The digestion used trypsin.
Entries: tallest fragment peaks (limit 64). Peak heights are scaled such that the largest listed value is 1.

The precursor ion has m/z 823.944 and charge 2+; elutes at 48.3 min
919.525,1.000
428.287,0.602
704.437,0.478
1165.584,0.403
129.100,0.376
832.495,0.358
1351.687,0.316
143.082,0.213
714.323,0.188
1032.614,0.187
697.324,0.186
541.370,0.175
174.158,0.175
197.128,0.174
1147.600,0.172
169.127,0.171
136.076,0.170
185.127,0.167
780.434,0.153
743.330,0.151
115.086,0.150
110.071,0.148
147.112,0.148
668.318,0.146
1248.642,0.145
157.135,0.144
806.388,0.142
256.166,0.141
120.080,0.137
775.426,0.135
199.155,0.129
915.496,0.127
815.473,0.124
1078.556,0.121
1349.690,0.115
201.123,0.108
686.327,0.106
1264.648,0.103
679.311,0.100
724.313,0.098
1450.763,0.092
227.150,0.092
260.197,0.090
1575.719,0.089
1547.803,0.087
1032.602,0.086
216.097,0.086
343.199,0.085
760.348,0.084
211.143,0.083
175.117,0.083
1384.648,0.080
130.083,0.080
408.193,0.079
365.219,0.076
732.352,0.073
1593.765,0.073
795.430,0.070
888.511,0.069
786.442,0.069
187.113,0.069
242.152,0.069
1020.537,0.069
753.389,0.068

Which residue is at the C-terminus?
Arginine, written R.

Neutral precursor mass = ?
1645.873 Da = 2 × (m/z − 1.00728).

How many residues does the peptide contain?
Residue count: 15.

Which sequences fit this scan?
VPVSVSYEQLAEAVR
Reliability: 0.99

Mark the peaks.
ion	m/z
y1+	175.117
y7+	786.442
y8+	915.496
y9+	1078.556
y10+	1165.584
y11+	1264.648
y12+	1351.687
y13+	1450.763
y14+	1547.803
b2+	197.128
b4-H2O+	365.219
immonium Y	136.076